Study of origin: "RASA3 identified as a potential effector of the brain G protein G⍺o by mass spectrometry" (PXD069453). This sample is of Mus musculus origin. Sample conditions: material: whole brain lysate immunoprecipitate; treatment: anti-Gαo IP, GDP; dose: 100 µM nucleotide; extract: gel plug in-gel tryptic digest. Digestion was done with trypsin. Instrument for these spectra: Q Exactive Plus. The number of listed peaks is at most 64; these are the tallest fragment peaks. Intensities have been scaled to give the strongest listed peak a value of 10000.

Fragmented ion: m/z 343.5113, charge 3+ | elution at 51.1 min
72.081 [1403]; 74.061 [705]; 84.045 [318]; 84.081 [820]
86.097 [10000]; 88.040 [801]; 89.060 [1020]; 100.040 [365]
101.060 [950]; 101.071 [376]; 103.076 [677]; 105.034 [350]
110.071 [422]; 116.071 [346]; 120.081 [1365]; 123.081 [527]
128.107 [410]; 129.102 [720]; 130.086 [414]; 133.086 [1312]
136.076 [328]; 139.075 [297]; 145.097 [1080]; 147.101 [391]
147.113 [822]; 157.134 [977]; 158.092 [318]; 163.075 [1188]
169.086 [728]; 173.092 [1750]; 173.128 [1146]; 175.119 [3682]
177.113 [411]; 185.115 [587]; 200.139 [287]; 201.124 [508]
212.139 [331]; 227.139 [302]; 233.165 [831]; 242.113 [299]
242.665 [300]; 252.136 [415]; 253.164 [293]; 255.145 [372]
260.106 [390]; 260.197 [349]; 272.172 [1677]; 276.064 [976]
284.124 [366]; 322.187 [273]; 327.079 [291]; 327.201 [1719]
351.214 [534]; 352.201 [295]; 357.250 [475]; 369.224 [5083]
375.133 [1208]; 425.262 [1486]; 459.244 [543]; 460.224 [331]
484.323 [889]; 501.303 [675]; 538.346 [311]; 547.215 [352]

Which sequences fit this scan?
TAVC(+57.02)DIPPR (confidence 0.99)

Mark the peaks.
86.097 [imm. L/I] | 369.224 [y3] | 175.119 [y1] | 173.092 [b2] | 272.172 [y2] | 72.081 [imm. V] | 375.133 [VC(+57.02)D internal] | 145.097 [a2] | 276.064 [C(+57.02)D internal] | 88.040 [imm. D] | 74.061 [a1] | 185.115 [y3++] | 351.214 [y3-H2O] | 260.106 [VC(+57.02) internal] | 255.145 [y2-NH3] | 547.215 [b5] | 158.092 [y1-NH3] | 352.201 [y3-NH3]

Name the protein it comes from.
Tubulin beta-4A chain (Tubb4a, Q9D6F9), residues 351 to 359 (other genes whose proteins hold it: 4).

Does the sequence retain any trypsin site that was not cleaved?
It has none.

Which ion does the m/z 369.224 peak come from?
m/z 369.224 is assigned as y3, that is, the last 3 residues (PPR), charge 1+.